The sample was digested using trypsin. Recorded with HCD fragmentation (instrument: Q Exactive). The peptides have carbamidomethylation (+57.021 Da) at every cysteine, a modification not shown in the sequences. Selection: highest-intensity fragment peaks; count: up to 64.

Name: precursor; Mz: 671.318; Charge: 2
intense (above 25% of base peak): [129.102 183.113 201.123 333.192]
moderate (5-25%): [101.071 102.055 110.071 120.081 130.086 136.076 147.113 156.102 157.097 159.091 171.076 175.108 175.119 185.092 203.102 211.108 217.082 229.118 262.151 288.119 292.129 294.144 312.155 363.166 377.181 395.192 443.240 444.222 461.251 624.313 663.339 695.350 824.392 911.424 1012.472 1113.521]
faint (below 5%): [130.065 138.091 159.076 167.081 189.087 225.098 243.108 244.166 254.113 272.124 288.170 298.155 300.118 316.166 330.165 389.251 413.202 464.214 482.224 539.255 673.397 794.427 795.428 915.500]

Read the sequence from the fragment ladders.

Since the precursor at m/z 671.318 has charge 2+, its neutral mass is 1340.621 Da.

y fragments, read from the C-terminus, starting with one water and one proton (19.018):
y1 147.113: +128.095 = K
y2 333.192: +186.079 = W
y3 461.251: +128.059 = Q
y4 624.313: +163.062 = Y
y5 695.350: +71.037 = A
y6 824.392: +129.042 = E
y7 911.424: +87.032 = S
y8 1012.472: +101.048 = T
y9 1113.521: +101.049 = T
Delta (MH+ - last y): 228.11 = a mass that would fit D + L/I, or E + V, or M + P

b ions in order from the N-terminus, measured from a proton (1.007):
b2 229.118: +228.111 = a mass that would fit D + L/I, or E + V, or M + P
b3 330.165: +101.047 = T

Together the steps give [gap 228.111]TTSEAYQWK, with each open stretch written as its mass.

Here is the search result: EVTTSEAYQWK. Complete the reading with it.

- EV: calculated 228.111, observed 228.111
Whole peptide: calculated 1340.625 Da, measured 1340.621.

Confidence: 99%
Fragment ions: 147.113 -> y1; 333.192 -> y2; 461.251 -> y3; 624.313 -> y4; 695.350 -> y5; 824.392 -> y6; 911.424 -> y7; 1012.472 -> y8; 1113.521 -> y9; 229.118 -> b2; 330.165 -> b3; 129.102 -> y1-H2O; 130.086 -> y1-NH3; 316.166 -> y2-NH3; 443.240 -> y3-H2O; 444.222 -> y3-NH3; 211.108 -> b2-H2O; 312.155 -> b3-H2O; 413.202 -> b4-H2O; 102.055 -> a1; 201.123 -> a2; 171.076 -> TS-H2O internal; 175.108 -> TT-CO internal; 185.092 -> TT-H2O internal; 189.087 -> TS internal; 203.102 -> TT internal; 217.082 -> SE internal; 288.119 -> SEA internal; 292.129 -> YQ internal; 363.166 -> AYQ internal; 101.071 -> imm. Q; 136.076 -> imm. Y; 159.091 -> imm. W